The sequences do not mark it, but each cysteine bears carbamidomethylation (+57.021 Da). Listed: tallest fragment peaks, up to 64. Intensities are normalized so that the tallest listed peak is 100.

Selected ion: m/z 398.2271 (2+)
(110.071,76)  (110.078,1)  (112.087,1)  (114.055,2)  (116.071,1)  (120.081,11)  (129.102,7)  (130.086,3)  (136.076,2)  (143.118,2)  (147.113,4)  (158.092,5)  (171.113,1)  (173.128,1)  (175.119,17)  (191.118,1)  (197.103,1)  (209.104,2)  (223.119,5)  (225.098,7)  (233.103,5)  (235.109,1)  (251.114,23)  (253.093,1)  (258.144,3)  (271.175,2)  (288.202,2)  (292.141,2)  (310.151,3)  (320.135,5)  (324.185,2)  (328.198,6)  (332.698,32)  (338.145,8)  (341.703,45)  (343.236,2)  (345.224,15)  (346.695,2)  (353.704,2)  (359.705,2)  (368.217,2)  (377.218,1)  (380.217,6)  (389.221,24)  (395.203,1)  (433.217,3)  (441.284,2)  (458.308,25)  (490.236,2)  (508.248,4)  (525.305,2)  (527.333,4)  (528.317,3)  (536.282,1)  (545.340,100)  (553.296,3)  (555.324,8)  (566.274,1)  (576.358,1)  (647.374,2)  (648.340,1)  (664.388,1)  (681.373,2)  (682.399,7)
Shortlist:
#1 [Acetyl]-AHSLGIR | good, 90%
Modified residues: acetylation on the N-terminus
Chemical formula: C34H58N12O10
Intensity explained: 85%
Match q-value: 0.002
Order not shown by the fragments: none
Labelled peaks: 175.119 (y(1)) | 288.202 (y(2)) | 345.224 (y(3)) | 458.308 (y(4)) | 545.340 (y(5)) | 682.399 (y(6)) | 341.703 (y(6)^2) | 114.055 (b(1)) | 251.114 (b(2)) | 338.145 (b(3)) | 508.248 (b(5)) | 158.092 (y(1)-NH3) | 271.175 (y(2)-NH3) | 328.198 (y(3)-NH3) | 441.284 (y(4)-NH3) | 527.333 (y(5)-H2O) | 528.317 (y(5)-NH3) | 664.388 (y(6)-H2O) | 332.698 (y(6)-H2O^2) | 233.103 (b(2)-H2O) | 320.135 (b(3)-H2O) | 433.217 (b(4)-H2O) | 490.236 (b(5)-H2O) | 223.119 (a(2)) | 310.151 (a(3)) | 389.221 (precursor-H2O^2) | 143.118 (internal LG-CO) | 171.113 (internal LG) | 197.103 (internal HS-CO) | 225.098 (internal HS) | 258.144 (internal SLG) | 395.203 (internal HSLG) | 110.071 (imm H) | 112.087 (imm R-NH3)

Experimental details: Mass spectrometer Orbitrap Fusion ETD, fragmentation HCD. These are synthetic peptides, not a digest.